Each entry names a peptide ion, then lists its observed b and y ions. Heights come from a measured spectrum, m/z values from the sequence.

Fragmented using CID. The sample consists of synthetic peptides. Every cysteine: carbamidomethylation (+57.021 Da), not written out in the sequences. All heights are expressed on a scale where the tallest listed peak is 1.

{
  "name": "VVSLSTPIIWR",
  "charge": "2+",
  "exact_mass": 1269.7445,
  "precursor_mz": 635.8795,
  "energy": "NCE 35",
  "msms": [[199.1441,0.122,"b2"],[286.1761,0.103,"b3"],[361.1983,0.199,"y2"],[393.2371,0.008,"y6²⁺"],[399.2602,0.139,"b4"],[436.7531,0.016,"y7²⁺"],[474.2823,0.096,"y3"],[486.2922,0.107,"b5"],[493.2951,0.030,"y8²⁺"],[536.8111,0.155,"y9²⁺"],[586.3453,0.063,"y10²⁺"],[587.3399,0.218,"b6"],[587.3664,0.218,"y4"],[684.3926,1.000,"b7"],[684.4191,1.000,"y5"],[785.4669,0.553,"y6"],[797.4767,0.028,"b8"],[872.4988,0.859,"y7"],[910.5608,0.059,"b9"],[985.5829,0.144,"y8"],[1072.6150,0.782,"y9"],[1096.6401,0.029,"b10"],[1171.6833,0.005,"y10"]]
}

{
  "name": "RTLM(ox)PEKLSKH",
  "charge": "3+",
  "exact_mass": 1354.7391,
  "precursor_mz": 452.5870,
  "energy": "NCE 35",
  "msms": [[156.0768,0.250,"y1"],[186.1055,0.001,"y3²⁺"],[186.1237,0.001,"b3²⁺"],[242.6475,0.003,"y4²⁺"],[258.1561,0.002,"b2"],[259.6414,0.012,"b4²⁺"],[284.1717,0.002,"y2"],[306.6950,0.008,"y5²⁺"],[308.1678,0.001,"b5²⁺"],[371.2037,0.043,"y3"],[371.2163,0.043,"y6²⁺"],[371.2401,0.043,"b3"],[419.7427,0.057,"y7²⁺"],[436.7366,0.002,"b7²⁺"],[484.2878,0.044,"y4"],[493.2604,0.039,"y8²⁺"],[493.2786,0.039,"b8²⁺"],[518.2755,0.091,"b4"],[536.7946,0.053,"b9²⁺"],[549.8024,0.001,"y9²⁺"],[600.8421,1.000,"b10²⁺"],[612.3828,0.022,"y5"],[615.3283,0.001,"b5"],[741.4254,0.001,"y6"],[744.3709,0.025,"b6"],[838.4781,0.016,"y7"],[872.4658,0.014,"b7"],[985.5135,0.021,"y8"],[985.5499,0.021,"b8"],[1072.5819,0.009,"b9"]]
}

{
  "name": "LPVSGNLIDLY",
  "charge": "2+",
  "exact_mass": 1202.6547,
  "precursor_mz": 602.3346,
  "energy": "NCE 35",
  "msms": [[182.0812,0.215,"y1"],[211.1441,0.019,"b2"],[295.1652,0.137,"y2"],[310.2125,0.082,"b3"],[397.2445,0.065,"b4"],[410.1922,0.225,"y3"],[454.2660,0.008,"b5"],[523.2762,0.112,"y4"],[568.3090,0.044,"b6"],[636.3603,0.032,"y5"],[681.3930,0.203,"b7"],[750.4033,0.015,"y6"],[794.4771,0.556,"b8"],[807.4247,0.018,"y7"],[894.4567,0.088,"y8"],[909.5040,0.605,"b9"],[993.5251,0.001,"y9"],[1022.5881,1.000,"b10"],[1090.5779,0.002,"y10"]]
}

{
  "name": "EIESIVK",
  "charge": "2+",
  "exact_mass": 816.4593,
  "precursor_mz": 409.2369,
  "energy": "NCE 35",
  "msms": [[147.1128,0.342,"y1"],[243.1339,0.042,"b2"],[246.1812,0.781,"y2"],[288.1736,0.027,"y5²⁺"],[344.7156,0.010,"y6²⁺"],[359.2653,0.246,"y3"],[372.1765,0.003,"b3"],[446.2973,1.000,"y4"],[572.2926,0.002,"b5"],[575.3399,0.394,"y5"],[671.3610,0.012,"b6"],[688.4240,0.001,"y6"]]
}

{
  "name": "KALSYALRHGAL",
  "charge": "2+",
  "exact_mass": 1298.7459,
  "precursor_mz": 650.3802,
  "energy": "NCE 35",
  "msms": [[200.1394,0.022,"b2"],[203.1390,0.006,"y2"],[260.1605,0.013,"y3"],[313.2234,0.035,"b3"],[369.2245,0.008,"y7²⁺"],[374.2236,0.023,"b7²⁺"],[397.2194,0.091,"y4"],[400.2554,0.117,"b4"],[452.2742,0.013,"b8²⁺"],[494.2722,0.042,"y9²⁺"],[550.8142,0.305,"y10²⁺"],[553.3205,0.122,"y5"],[563.3188,0.128,"b5"],[586.3328,1.000,"y11²⁺"],[634.3559,0.425,"b6"],[666.4045,0.083,"y6"],[737.4417,0.127,"y7"],[747.4399,0.050,"b7"],[900.5050,0.079,"y8"],[903.5411,0.129,"b8"],[987.5370,0.072,"y9"],[1040.6000,0.017,"b9"],[1100.6211,0.046,"y10"],[1171.6582,0.022,"y11"]]
}

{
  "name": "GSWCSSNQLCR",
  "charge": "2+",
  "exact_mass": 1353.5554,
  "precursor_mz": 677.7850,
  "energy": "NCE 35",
  "msms": [[331.1401,0.250,"b3"],[335.1496,0.573,"y2"],[389.1872,0.065,"y6²⁺"],[448.2337,0.523,"y3"],[491.1707,0.201,"b4"],[512.7186,0.147,"y8²⁺"],[576.2922,0.389,"y4"],[578.2028,0.269,"b5"],[605.7582,0.974,"y9²⁺"],[665.2348,0.188,"b6"],[690.3351,0.316,"y5"],[777.3672,0.433,"y6"],[779.2777,0.084,"b7"],[864.3992,1.000,"y7"],[907.3363,0.160,"b8"],[1020.4203,0.159,"b9"],[1024.4299,0.519,"y8"],[1180.4510,0.256,"b10"],[1297.5413,0.014,"y10"]]
}

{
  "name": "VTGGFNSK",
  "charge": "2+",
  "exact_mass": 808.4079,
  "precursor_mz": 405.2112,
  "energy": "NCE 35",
  "msms": [[147.1128,0.031,"y1"],[201.1234,0.327,"b2"],[234.1448,0.010,"y2"],[248.1317,0.002,"y4²⁺"],[258.1448,0.052,"b3"],[305.1532,0.007,"y6²⁺"],[315.1663,0.009,"b4"],[348.1878,0.021,"y3"],[355.6770,0.041,"y7²⁺"],[462.2347,0.012,"b5"],[495.2562,0.021,"y4"],[552.2776,0.051,"y5"],[576.2776,0.005,"b6"],[609.2991,1.000,"y6"],[663.3097,0.014,"b7"],[710.3468,0.151,"y7"]]
}